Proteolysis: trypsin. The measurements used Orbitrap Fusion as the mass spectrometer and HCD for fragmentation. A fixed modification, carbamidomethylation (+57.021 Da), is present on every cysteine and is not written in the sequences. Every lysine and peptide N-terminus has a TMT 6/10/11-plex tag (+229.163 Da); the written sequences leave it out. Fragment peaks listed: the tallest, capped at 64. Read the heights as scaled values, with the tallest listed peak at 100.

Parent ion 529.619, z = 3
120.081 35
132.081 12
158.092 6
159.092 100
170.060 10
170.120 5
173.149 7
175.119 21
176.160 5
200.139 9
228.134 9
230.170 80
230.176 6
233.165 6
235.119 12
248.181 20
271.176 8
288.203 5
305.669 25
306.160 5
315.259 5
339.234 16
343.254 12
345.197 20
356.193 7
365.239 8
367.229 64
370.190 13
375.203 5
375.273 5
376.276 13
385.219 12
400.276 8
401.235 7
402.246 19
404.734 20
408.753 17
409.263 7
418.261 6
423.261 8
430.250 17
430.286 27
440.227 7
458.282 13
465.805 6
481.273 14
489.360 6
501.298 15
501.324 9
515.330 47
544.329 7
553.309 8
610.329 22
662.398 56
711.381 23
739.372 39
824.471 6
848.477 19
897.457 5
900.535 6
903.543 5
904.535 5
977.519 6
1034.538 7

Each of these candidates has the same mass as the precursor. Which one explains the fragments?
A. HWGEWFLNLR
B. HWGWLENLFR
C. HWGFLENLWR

Pick A, HWGEWFLNLR. Count of matched b and y ions: 14 for A, 7 for B and 7 for C.

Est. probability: 99%
Matched peaks:
ion	m/z
Imm-F	120.081
y1-NH3	158.092
Imm-W	159.092
y1	175.119
internal LN-CO	200.139
internal LN	228.134
cleaved tag	230.170
y2-NH3	271.176
y2	288.203
b3++	305.669
a1	339.234
b1	367.229
b4++	370.190
internal FLN	375.203
y3-NH3	385.219
y3	402.246
y4	515.330
b2	553.309
b3	610.329
y5	662.398
a4	711.381
b4	739.372
y6	848.477
y7	977.519
y8	1034.538